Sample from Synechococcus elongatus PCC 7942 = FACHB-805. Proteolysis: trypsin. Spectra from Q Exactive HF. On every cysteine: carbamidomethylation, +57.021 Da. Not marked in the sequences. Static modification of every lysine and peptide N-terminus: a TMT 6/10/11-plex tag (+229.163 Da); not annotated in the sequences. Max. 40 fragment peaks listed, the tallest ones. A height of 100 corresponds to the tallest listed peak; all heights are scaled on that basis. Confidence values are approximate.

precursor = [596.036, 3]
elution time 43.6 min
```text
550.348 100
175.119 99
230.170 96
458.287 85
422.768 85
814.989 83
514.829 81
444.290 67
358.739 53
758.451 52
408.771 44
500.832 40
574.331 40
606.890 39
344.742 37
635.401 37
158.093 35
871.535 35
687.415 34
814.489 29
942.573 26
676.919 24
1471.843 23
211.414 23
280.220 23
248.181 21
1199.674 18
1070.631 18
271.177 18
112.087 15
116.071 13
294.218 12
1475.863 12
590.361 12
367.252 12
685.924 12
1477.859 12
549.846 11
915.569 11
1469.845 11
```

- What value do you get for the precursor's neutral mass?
  With 1.00728 as the proton mass, (m/z − 1.00728) × 3 = 1785.086 Da.

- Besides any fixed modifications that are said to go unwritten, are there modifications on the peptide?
  No, none to report.

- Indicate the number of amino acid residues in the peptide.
  12 residues in total.

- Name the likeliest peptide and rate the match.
  KEQALALGTQLR
Estimated probability: 99%
Lower-ranked matches: -

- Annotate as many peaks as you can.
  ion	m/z
b6 2+	550.348
y1	175.119
intact tag	230.170
b4 2+	458.287
b3 2+	422.768
b5 2+	514.829
b2 2+	358.739
y7	758.451
y5	574.331
b7 2+	606.890
b8 2+	635.401
y1-NH3	158.093
y8	871.535
y6	687.415
y9	942.573
b9-H2O 2+	676.919
y11	1199.674
y10	1070.631
y2-NH3	271.177
imm. R-NH3	112.087
b1 2+	294.218
parent-NH3 3+	590.361
b9 2+	685.924
b4	915.569

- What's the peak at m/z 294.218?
  The peak at m/z 294.218 comes from b1 2+, that is, the first residue (K), charge 2+.

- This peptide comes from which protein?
  Photosystem I reaction center subunit II (psaD, P23076, Synechococcus sp.), residues 63 to 74; it is shared, with other genes numbering 1.